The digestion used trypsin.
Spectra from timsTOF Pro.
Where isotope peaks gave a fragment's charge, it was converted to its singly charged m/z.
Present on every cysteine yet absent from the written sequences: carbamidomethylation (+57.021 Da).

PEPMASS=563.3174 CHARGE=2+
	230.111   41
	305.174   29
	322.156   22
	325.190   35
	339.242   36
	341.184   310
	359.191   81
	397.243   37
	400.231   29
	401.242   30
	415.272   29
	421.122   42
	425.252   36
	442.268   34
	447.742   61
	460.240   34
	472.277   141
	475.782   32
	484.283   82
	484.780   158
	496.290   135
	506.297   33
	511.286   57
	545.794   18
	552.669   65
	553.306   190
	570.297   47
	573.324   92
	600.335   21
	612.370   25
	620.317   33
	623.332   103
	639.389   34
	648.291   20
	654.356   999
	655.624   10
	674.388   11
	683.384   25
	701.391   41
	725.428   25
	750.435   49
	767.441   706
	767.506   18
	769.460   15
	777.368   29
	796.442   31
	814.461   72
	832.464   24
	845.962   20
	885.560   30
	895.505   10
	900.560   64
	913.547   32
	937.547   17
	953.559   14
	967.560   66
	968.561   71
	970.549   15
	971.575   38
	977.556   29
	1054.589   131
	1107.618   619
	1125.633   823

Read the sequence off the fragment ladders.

Converting the precursor at m/z 563.3174 (2+) to neutral mass gives 1124.620 Da.

y ions in order from the C-terminus, measured from water plus a proton (19.018):
y 425.252: +406.234 = unidentified residues
y 496.290: +71.038 = A
y 553.306: +57.016 = G
y 654.356: +101.050 = T
y 767.441: +113.085 = L/I
y 967.560: +200.119 = possibly L/I + S, or T + V
y 1054.589: +87.029 = S
Last y ion to whole peptide (MH+): 71.04 = A

The b series goes from the N-terminus, and its starting value is a proton (1.007):
b 359.191: +358.184 = unidentified residues
b 472.277: +113.086 = L/I
b 573.324: +101.047 = T
b 701.391: +128.067 = possibly Q, or A + G
b 814.461: +113.070 = L/I
b 913.547: +99.086 = V
b 970.549: +57.002 = G
Remainder from the last b ion to MH+ minus water: 137.07 = H

Together the steps give AS[gap 200.119]LTGALVGH, with each open stretch written as its mass. I and L are not distinguished.

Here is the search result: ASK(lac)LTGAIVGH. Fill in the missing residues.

K(lac) weighs 200.116, for the gap of 200.119.
Its calculated mass is 1124.619 Da, and the precursor gives 1124.620.

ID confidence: good
Ions assigned:
  341.184 b3-H2O
  359.191 b3
  401.242 internal-SK(lac)L
  425.252 y4
  472.277 b4
  484.283 y9++
  496.290 y5
  553.306 y6
  573.324 b5
  654.356 y7
  683.384 b7-H2O
  701.391 b7
  767.441 y8
  796.442 b8-H2O
  814.461 b8
  913.547 b9
  967.560 y9
  968.561 y9 iso1
  970.549 b10
  1054.589 y10
  1125.633 p